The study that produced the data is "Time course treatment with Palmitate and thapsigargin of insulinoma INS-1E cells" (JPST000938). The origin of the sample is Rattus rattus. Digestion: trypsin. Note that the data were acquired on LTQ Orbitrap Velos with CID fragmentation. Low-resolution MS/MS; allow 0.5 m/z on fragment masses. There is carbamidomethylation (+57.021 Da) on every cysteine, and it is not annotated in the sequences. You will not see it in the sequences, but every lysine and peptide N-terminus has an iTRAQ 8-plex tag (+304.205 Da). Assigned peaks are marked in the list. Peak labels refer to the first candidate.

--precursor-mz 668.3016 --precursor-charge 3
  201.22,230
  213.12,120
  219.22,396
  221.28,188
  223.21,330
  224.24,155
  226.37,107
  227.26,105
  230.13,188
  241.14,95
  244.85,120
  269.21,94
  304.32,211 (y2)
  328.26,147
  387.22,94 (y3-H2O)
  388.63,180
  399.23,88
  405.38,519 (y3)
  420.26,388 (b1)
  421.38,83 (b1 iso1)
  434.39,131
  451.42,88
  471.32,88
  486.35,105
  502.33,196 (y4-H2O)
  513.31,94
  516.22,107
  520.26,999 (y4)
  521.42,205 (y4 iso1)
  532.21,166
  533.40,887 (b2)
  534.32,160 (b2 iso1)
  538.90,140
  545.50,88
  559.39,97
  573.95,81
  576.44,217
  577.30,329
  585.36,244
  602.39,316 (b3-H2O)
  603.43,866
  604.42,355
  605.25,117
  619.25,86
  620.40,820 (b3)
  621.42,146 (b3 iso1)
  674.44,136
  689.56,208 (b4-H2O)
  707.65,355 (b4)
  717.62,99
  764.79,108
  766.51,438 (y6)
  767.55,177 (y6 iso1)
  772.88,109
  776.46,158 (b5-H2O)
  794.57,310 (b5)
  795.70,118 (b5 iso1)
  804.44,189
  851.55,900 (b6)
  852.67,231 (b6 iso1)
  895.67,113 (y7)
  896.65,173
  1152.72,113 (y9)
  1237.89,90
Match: DISSSGPCEVM(+15.99)DTER, probability 99%
Modifications: oxidation on M11
Monoisotopic mass: 2001.8926 Da
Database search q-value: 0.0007
Protein: peptidylprolyl isomerase (Fkbp15, A0A8I6A7U0)
Location: 1125-1139